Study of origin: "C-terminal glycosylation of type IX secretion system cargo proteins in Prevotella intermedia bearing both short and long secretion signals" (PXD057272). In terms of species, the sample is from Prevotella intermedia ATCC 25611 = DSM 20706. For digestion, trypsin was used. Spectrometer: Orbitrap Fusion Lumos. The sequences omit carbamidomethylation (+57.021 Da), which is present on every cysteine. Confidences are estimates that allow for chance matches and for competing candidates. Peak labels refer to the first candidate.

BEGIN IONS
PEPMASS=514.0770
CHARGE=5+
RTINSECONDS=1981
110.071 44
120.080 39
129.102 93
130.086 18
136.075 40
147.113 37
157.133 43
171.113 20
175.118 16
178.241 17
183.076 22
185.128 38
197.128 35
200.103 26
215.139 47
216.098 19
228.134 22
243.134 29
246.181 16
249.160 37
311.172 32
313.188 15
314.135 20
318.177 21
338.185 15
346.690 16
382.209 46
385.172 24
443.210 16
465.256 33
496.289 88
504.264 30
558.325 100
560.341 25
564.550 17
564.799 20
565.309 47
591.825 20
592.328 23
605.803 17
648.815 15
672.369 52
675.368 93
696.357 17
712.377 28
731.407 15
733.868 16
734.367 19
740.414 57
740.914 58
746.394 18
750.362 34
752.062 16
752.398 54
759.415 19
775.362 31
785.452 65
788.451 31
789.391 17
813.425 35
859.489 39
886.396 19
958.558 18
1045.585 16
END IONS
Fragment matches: y1 147.11, y2 246.18, y5 560.34, y6 675.37, y6(2+) 338.19, y7 788.45, y8 859.49, y9 958.56, y10 1045.59, y11(2+) 591.83, y14(2+) 740.41, y21(3+) 752.06, b2 185.13, b3 313.19, y1-H2O 129.10, y1-NH3 130.09, y14-H2O(2+) 731.41, a2 157.13, PTD internal 314.14, PTDA internal 385.17, imm H 110.07, imm F 120.08, y11(2+)+i 592.33, y14(2+)+i 740.91
Putative IDs:
1. IAQPTDAKFDPSIHSVALN(+0.98)GEKVK [98%]
Mods: deamidation on N19
Molecular formula: C114H184N30O37
Share of listed intensity explained: 39%
Backbone bonds with an ion: 12 of 23
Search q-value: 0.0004
Neutral mass: 2565.349 Da
Stretches of unproven order: I1-A2, P4-D10, P11-I13, G20-K22